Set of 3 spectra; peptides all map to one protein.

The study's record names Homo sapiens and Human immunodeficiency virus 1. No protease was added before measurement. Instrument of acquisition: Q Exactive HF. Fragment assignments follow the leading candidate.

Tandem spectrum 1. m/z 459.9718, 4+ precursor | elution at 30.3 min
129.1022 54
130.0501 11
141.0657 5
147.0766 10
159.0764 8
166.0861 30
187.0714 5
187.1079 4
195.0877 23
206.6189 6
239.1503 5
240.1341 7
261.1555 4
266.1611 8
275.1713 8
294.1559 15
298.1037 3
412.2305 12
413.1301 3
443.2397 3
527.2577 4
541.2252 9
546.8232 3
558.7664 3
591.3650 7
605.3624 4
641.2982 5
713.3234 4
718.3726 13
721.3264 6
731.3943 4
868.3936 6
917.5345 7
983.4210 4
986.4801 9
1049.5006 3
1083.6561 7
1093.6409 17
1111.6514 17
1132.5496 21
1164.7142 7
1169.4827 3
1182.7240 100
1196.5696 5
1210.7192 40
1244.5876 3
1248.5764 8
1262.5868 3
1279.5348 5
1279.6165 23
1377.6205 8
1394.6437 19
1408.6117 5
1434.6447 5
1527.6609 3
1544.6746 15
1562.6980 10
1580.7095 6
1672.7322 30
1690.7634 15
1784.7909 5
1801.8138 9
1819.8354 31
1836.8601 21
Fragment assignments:
y1+ +Q: 147.0766
y2+ +K: 275.1713
y3+ +H: 412.2305
y3++: 206.6189
y4+ +D: 527.2577
y5+ +N: 641.2982
y9+: 1132.5496
y10+ +F: 1279.6165
y11+ +D: 1394.6437
y13+ +GE: 1580.7095
b9+: 1049.5006
b10+ +F: 1196.5696
b12++ +ND: 713.3234
b13+ +H: 1562.6980
y1-NH3+: 130.0501
y10-NH3+: 1262.5868
y11-NH3+: 1377.6205
b2-H2O+: 239.1503
b2-NH3+: 240.1341
b5-NH3+: 541.2252
b12-NH3+: 1408.6117
b13-H2O+: 1544.6746
prec+: 1836.8601
Proposed peptide: KQGEDFSRTFNDHKQ, probability 99%

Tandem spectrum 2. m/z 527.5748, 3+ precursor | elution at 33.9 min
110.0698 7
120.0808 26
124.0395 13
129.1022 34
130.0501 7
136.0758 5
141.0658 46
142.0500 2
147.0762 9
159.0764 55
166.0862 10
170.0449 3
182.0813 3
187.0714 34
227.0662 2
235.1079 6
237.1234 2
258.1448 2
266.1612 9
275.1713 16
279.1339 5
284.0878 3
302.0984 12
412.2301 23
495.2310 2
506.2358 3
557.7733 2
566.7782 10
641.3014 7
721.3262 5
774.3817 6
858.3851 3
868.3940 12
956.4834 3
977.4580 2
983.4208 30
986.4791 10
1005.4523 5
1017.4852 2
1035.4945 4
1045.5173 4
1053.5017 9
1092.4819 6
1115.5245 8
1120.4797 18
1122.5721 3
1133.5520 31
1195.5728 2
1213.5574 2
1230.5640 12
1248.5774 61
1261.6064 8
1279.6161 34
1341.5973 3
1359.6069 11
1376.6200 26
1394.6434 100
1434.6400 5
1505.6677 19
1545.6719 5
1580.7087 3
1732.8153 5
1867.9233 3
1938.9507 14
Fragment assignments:
y1+ +Q: 147.0762
y2+ +K: 275.1713
y3+ +H: 412.2301
y5+ +ND: 641.3014
y8+ +RTF: 1045.5173
y9++ +S: 566.7782
y10+ +F: 1279.6161
y11+ +D: 1394.6434
b2+ +GE: 187.0714
b3+ +D: 302.0984
b12+: 1434.6400
y1-NH3+: 130.0501
y2-NH3+: 258.1448
y9-NH3+: 1115.5245
y9-H2O++: 557.7733
y10-H2O+: 1261.6064
y12-H2O+: 1505.6677
b3-H2O+: 284.0878
a2+: 159.0764
prec+: 1580.7087
FS internal: 235.1079
HK internal: 266.1612
NDHK internal: 495.2310
DFSR internal: 506.2358
Imm-H: 110.0698
Imm-F: 120.0808
Proposed peptide: GEDFSRTFNDHKQ, probability 99%

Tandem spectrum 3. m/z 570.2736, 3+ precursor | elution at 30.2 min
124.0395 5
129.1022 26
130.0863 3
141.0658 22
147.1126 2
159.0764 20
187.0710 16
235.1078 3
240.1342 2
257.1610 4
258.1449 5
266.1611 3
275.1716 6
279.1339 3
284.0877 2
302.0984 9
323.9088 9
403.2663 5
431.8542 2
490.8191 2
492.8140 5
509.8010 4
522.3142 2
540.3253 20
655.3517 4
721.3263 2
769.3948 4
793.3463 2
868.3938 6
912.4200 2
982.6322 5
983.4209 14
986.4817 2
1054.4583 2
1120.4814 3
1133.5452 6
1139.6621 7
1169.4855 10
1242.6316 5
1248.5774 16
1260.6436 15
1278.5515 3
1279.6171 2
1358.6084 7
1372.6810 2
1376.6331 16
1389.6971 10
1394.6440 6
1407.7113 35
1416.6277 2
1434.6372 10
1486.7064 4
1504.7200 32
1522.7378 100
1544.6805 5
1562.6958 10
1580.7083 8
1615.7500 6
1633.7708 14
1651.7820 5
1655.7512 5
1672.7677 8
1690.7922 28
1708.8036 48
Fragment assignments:
y1+ +K: 147.1126
y2+ +Q: 275.1716
y3+ +K: 403.2663
y4+ +H: 540.3253
y5+ +D: 655.3517
y6+ +N: 769.3948
y10+: 1260.6436
y11+ +F: 1407.7113
y12+ +D: 1522.7378
y13+ +E: 1651.7820
b2+ +GE: 187.0710
b3+ +D: 302.0984
b7+: 793.3463
b9+ +FN: 1054.4583
b10+ +D: 1169.4855
b12+ +HK: 1434.6372
b13+ +Q: 1562.6958
y1-H2O+: 129.1022
y1-NH3+: 130.0863
y2-H2O+: 257.1610
y2-NH3+: 258.1449
y4-H2O+: 522.3142
y10-H2O+: 1242.6316
y11-H2O+: 1389.6971
y12-H2O+: 1504.7200
y13-H2O+: 1633.7708
b3-H2O+: 284.0877
b12-H2O+: 1416.6277
b13-H2O+: 1544.6805
a2+: 159.0764
prec+: 1708.8036
FS internal: 235.1078
HK internal: 266.1611
Proposed peptide: GEDFSRTFNDHKQK, probability 99%

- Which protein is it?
  Golgi integral membrane protein 4 (GOLIM4, O00461, Homo sapiens).

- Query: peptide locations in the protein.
  KQGEDFSRTFNDHKQ (141-155), GEDFSRTFNDHKQ (143-155), GEDFSRTFNDHKQK (143-156).

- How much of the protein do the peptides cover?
  16 of 696 residues covered (2%).